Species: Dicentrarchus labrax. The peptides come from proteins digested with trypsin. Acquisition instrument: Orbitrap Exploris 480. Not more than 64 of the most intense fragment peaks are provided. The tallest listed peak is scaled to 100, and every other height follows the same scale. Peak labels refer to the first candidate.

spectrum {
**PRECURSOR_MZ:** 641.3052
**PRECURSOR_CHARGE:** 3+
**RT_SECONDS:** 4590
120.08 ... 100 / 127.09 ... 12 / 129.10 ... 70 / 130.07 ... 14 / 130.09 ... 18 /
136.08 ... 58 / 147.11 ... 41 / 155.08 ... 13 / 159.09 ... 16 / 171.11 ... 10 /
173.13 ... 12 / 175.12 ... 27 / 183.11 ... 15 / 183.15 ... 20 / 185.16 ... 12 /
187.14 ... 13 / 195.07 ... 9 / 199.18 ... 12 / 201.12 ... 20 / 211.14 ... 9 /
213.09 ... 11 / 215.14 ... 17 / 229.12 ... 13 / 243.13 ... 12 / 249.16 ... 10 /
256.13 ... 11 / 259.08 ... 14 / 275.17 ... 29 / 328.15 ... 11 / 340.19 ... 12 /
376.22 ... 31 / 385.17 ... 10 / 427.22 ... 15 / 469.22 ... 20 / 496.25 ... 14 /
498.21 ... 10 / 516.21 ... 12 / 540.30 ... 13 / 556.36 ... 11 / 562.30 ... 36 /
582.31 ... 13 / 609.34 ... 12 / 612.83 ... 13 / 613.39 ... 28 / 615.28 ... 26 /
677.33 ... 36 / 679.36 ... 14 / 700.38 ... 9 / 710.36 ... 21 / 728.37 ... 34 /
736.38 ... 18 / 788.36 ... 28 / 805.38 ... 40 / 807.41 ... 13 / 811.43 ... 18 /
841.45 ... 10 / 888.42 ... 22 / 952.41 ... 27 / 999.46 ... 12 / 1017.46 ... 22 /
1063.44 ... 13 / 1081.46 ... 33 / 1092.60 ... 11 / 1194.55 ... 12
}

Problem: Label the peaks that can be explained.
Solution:
147.11 → y1
275.17 → y3
376.22 → y4
562.30 → y5
677.33 → y6
805.38 → y7
952.41 → y8
1081.46 → y9
1194.55 → y10
516.21 → b5
615.28 → b6
728.37 → b7
841.45 → b8
129.10 → y1-H2O
130.09 → y1-NH3
201.12 → y2-NH3
788.36 → y7-NH3
888.42 → y8-CH4SO
1017.46 → y9-CH4SO
1063.44 → y9-H2O
498.21 → b5-H2O
256.13 → internal GPT
328.15 → internal PTE
385.17 → internal GPTE
427.22 → internal PTEV
540.30 → internal PTEVL
159.09 → imm(W)

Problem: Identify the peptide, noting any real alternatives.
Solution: {"MGPTEVLIEM(ox)QDWTGAK": "near certain"}

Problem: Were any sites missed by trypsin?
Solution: Zero.

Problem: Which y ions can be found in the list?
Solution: y1, y3, y4, y5, y6, y7, y8, y9 and y10.